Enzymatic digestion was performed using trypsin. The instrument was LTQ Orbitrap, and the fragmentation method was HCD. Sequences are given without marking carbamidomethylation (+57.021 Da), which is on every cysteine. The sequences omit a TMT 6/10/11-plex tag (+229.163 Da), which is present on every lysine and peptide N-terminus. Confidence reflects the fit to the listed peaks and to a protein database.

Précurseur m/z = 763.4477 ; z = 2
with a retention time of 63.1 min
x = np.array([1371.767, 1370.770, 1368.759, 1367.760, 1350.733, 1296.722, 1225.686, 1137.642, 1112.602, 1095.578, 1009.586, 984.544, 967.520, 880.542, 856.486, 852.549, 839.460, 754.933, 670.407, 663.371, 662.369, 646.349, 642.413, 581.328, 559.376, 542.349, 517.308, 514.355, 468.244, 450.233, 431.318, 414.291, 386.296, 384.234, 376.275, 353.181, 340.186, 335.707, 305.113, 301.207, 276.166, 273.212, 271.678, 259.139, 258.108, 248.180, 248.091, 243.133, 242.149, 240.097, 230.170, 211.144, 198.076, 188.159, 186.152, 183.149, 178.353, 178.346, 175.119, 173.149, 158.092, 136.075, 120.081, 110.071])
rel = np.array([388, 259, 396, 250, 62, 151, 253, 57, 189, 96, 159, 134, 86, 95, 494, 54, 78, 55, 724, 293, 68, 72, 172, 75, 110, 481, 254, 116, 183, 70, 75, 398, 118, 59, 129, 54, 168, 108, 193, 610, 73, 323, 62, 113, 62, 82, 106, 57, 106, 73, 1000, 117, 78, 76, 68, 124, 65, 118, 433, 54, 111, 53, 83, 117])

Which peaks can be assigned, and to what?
[(175.119, "y1"), (276.166, "y2"), (517.308, "y4"), (646.349, "y5"), (856.486, "y7"), (984.544, "y8"), (1112.602, "y9"), (1225.686, "y10"), (301.207, "b1"), (414.291, "b2"), (542.349, "b3"), (670.407, "b4"), (880.542, "b6"), (1009.586, "b7"), (1137.642, "b8"), (158.092, "y1-NH3"), (259.139, "y2-NH3"), (839.460, "y7-NH3"), (967.520, "y8-NH3"), (1095.578, "y9-NH3"), (273.212, "a1"), (386.296, "a2"), (514.355, "a3"), (642.413, "a4"), (852.549, "a6"), (754.933, "p-NH3++"), (183.149, "int. PL-CO"), (211.144, "int. PL"), (240.097, "int. EQ-H2O"), (242.149, "int. LQ"), (243.133, "int. LE"), (258.108, "int. EQ"), (340.186, "int. PLE"), (468.244, "int. QPLE"), (581.328, "int. PLEQL"), (230.170, "tag ion")]

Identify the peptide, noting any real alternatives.
ALQQPLEQLTR
Posterior probability: 0.99

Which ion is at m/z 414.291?
The peak at m/z 414.291 is b2: the first 2 residues (AL), charge 1+.

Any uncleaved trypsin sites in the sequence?
No.

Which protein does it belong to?
Rho guanine nucleotide exchange factor 40 (ARHGEF40, Q8TER5, Homo sapiens), residues 1203 to 1213.